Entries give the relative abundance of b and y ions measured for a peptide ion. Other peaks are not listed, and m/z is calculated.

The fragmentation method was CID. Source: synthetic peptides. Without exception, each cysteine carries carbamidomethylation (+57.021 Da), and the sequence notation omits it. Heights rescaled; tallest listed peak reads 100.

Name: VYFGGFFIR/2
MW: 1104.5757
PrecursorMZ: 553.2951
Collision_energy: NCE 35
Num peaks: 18
175.1190 1 y1+
263.1390 28 b2+
288.2030 2 y2+
320.1843 1 y5++
348.6950 1 y6++
410.2074 7 b3+
422.2292 11 y7++
435.2714 5 y3+
467.2289 4 b4+
503.7609 5 y8++
582.3398 3 y4+
639.3613 9 y5+
671.3188 3 b6+
696.3828 28 y6+
818.3872 2 b7+
843.4512 100 y7+
931.4713 3 b8+
1006.5145 3 y8+

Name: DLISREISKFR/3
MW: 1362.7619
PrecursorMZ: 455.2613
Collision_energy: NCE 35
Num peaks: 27
161.5973 1 y2++
175.1190 85 y1+
229.1183 12 b2+
269.1608 4 y4++
293.1714 1 b5++
322.1874 19 y2+
325.7029 8 y5++
342.2024 40 b3+
357.6927 5 b6++
390.2242 4 y6++
414.2347 4 b7++
429.2344 5 b4+
450.2823 1 y3+
468.2747 3 y7++
511.7907 49 y8++
537.3143 17 y4+
568.3328 100 y9++
585.3355 3 b5+
595.3324 3 b10++
624.8748 3 y10++
650.3984 3 y5+
714.3781 6 b6+
779.4410 3 y6+
827.4622 1 b7+
914.4942 1 b8+
935.5421 1 y7+
1042.5891 1 b9+

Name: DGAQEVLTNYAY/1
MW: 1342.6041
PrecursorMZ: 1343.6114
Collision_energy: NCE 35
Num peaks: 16
416.1816 1 y3+
501.1940 1 b5+
530.2245 1 y4+
600.2624 5 b6+
631.2722 1 y5+
713.3464 11 b7+
744.3563 6 y6+
814.3941 11 b8+
843.4247 3 y7+
928.4371 9 b9+
972.4673 2 y8+
1091.5004 100 b10+
1100.5259 3 y9+
1162.5375 68 b11+
1171.5630 1 y10+
1228.5845 1 y11+

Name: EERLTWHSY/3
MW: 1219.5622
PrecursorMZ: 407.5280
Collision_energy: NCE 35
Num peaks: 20
182.0812 4 y1+
203.5897 1 y3++
208.1004 1 b3++
259.0925 1 b2+
264.6425 1 b4++
269.1132 4 y2+
315.1663 1 b5++
347.1532 38 y5++
408.2060 1 b6++
415.1936 1 b3+
476.7354 2 b7++
481.7458 5 y7++
520.2514 2 b8++
528.2776 1 b4+
546.2671 4 y8++
592.2514 100 y4+
629.3253 1 b5+
693.2991 18 y5+
806.3832 1 y6+
815.4046 1 b6+

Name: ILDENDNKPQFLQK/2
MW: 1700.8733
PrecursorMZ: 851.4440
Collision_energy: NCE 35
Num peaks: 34
275.1714 6 y2+
342.2024 3 b3+
388.2554 7 y3+
444.7687 1 y7++
471.2449 2 b4+
501.7902 4 y8++
520.2563 3 b9++
535.3239 10 y4+
559.3036 1 y9++
584.2856 2 b10++
585.2878 3 b5+
616.3251 15 y10++
657.8199 2 b11++
663.3824 4 y5+
680.8464 34 y11++
700.3148 19 b6+
714.3619 4 b12++
738.3599 42 y12++
760.4352 100 y6+
778.3912 9 b13++
794.9019 19 y13++
814.3577 10 b7+
888.5302 14 y7+
942.4527 14 b8+
1002.5731 41 y8+
1039.5055 4 b9+
1117.6000 11 y9+
1167.5641 9 b10+
1231.6429 14 y10+
1314.6324 12 b11+
1360.6855 3 y11+
1427.7166 19 b12+
1475.7125 7 y12+
1555.7751 11 b13+

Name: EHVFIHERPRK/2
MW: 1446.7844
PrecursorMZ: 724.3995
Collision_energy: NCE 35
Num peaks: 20
267.1088 7 b2+
303.2139 2 y2+
343.2088 3 y5++
366.1772 5 b3+
382.1979 2 b6++
400.2667 7 y3+
468.2803 2 y7++
513.2456 3 b4+
556.3678 29 y4+
591.3488 11 y9++
626.3297 6 b5+
651.3467 100 b10++
685.4104 3 y5+
763.3886 2 b6+
822.4693 4 y6+
892.4312 26 b7+
935.5533 9 y7+
1048.5323 9 b8+
1145.5851 3 b9+
1301.6862 5 b10+